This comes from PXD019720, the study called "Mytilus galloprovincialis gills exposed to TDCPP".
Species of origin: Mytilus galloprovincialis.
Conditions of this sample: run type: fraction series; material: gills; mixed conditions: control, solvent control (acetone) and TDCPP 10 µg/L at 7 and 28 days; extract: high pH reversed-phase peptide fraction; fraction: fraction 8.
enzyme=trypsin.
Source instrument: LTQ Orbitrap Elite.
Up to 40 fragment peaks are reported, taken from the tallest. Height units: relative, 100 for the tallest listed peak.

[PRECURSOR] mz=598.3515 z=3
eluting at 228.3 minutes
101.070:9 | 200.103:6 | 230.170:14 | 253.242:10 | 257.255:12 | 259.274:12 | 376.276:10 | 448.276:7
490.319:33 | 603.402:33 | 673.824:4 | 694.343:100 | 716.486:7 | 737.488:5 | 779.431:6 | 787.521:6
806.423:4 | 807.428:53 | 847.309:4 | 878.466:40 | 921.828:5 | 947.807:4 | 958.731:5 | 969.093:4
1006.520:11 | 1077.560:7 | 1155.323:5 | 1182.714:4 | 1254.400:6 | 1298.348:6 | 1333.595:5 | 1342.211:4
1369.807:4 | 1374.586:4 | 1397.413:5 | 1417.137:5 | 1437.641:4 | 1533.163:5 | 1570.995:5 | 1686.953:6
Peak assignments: 376.276 y1 +K[TMT6plex], 490.319 y2 +N, 603.402 y3 +L, 716.486 y4 +I, 787.521 y5 +A, 448.276 b2 +[TMT6plex]-AF, 694.343 b4 +MD, 807.428 b5 +L, 878.466 b6 +A, 1006.520 b7 +Q, 1077.560 b8 +A, 779.431 a5, 200.103 int AQ, 101.070 immonium Q, 230.170 intact tag
Proposed sequence: [TMT6plex]-AFMDLAQAILNK[TMT6plex]
Confidence: secure, 99%
Molecular formula: C76[13C]8H139N17[15N]2O21S
Calculated mass: 1792.0323 Da
Precursor mass error: +0.2 ppm
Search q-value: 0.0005
Source protein: Ras-related protein Rab-10 (MGAL_10B063610, A0A8B6E2U8)
Position in protein: 162-173
Order not shown by the fragments: A1-F2, M3-D4